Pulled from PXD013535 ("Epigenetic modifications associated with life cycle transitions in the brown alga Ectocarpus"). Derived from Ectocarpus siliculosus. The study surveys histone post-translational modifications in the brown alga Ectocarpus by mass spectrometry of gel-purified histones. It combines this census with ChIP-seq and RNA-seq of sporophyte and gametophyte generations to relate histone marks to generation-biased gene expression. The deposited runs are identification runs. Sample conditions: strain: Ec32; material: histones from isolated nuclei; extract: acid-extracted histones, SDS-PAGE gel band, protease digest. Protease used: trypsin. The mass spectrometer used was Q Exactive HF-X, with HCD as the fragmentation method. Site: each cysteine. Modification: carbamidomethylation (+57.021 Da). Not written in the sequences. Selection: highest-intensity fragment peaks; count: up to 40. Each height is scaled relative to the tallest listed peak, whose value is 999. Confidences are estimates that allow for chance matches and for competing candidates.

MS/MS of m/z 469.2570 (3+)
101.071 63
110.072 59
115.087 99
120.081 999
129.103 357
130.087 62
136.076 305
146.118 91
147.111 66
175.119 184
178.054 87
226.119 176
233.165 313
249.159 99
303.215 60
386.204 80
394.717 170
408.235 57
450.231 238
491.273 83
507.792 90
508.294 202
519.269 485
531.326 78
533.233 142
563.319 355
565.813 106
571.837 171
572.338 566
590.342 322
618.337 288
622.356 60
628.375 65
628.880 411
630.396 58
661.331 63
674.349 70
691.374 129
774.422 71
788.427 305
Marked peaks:
mz,ion
175.119,y1 +R
450.231,y4 +STS
563.319,y5 +L
691.374,y6 +Q
788.427,y7 +P
394.717,y7++
519.269,b4
618.337,b5 +V
674.349,y6-NH3
386.204,y7-NH3++
491.273,a4
590.342,a5
226.119,int(PQ)
101.071,imm. Q
120.081,imm. F
Top hit: RFSQVPQLSTSR, 0.99
Modifications: none | Formula: C60H100N20O19 | Monoisotopic mass: 1404.7474 Da | Precursor mass error: +1.3 ppm | Backbone bonds with an ion: 6 of 11 | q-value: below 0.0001 | Organism: Ectocarpus siliculosus | Residues the ladder does not order: R1-Q4, S9-S11